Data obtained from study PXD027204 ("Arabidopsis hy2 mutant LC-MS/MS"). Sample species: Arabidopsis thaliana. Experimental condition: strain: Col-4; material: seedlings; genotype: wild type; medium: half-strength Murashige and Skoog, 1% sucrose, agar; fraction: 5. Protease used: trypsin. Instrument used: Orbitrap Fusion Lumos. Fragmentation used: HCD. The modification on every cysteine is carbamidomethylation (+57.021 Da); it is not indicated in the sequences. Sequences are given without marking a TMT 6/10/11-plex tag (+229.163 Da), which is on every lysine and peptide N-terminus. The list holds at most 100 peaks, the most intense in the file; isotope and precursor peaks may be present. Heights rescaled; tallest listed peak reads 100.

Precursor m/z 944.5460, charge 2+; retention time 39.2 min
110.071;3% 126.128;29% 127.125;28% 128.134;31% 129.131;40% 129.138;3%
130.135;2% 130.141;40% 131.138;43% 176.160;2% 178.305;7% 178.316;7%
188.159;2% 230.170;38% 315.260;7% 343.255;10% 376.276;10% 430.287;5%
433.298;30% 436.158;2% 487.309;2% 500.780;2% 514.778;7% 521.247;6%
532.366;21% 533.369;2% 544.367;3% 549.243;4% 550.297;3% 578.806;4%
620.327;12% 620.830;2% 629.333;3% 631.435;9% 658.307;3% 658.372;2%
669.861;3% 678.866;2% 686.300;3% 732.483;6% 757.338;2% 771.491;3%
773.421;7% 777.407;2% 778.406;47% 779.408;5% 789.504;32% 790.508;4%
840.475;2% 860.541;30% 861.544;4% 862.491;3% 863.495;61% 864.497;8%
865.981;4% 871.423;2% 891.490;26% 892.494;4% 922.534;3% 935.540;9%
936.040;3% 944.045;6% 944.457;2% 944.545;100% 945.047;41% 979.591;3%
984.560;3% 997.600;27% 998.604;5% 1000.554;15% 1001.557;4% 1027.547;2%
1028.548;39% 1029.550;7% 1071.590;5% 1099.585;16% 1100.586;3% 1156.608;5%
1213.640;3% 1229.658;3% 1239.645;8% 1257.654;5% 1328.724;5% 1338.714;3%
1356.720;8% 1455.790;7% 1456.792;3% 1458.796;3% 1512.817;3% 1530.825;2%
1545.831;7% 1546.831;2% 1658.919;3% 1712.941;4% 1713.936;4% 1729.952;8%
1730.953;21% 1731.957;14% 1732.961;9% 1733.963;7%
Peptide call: LSGGD(-18.01)HIHAGTVVGK
Reliability: probable
Close rivals: none found
Modifications: dehydration on D5
Theoretical neutral mass: 1887.0732 Da
Mass error: +2.2 ppm
Matched intensity: 86%
Cleavages seen: 12 of 14
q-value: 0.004
Ions assigned: 110.071 imm. H, 126.128 tag reporter, 127.125 tag reporter, 128.134 tag reporter, 129.131 tag reporter, 129.138 tag reporter, 130.135 tag reporter, 130.141 tag reporter, 131.138 tag reporter, 230.170 tag ion, 315.260 a_1, 343.255 b_1, 376.276 y_1, 430.287 b_2, 433.298 y_2, 487.309 b_3, 514.778 b_8^2+, 532.366 y_3, 533.369 y_3 iso1, 550.297 b_9^2+, 578.806 b_10^2+, 620.327 b_11-H2O^2+, 620.830 b_11-H2O^2+ iso1, 629.333 b_11^2+, 631.435 y_4, 669.861 b_12-H2O^2+, 678.866 b_12^2+, 732.483 y_5, 771.491 y_6-H2O, 773.421 y_14^2+, 778.406 b_6, 779.408 b_6 iso1, 789.504 y_6, 790.508 y_6 iso1, 860.541 y_7, 861.544 y_7 iso1, 863.495 a_7, 864.497 a_7 iso1, 891.490 b_7, 892.494 b_7 iso1, 935.540 precursor-H2O^2+, 936.040 precursor-H2O^2+ iso1, 944.545 precursor^2+, 945.047 precursor^2+ iso1, 979.591 y_8-H2O, 997.600 y_8, 998.604 y_8 iso1, 1000.554 a_8, 1001.557 a_8 iso1, 1028.548 b_8, 1029.550 b_8 iso1, 1071.590 a_9, 1099.585 b_9, 1100.586 b_9 iso1, 1156.608 b_10, 1229.658 a_11, 1239.645 b_11-H2O, 1257.654 b_11, 1328.724 a_12, 1338.714 b_12-H2O, 1356.720 b_12, 1455.790 b_13, 1456.792 b_13 iso1, 1458.796 y_13, 1512.817 b_14, 1545.831 y_14, 1546.831 y_14 iso1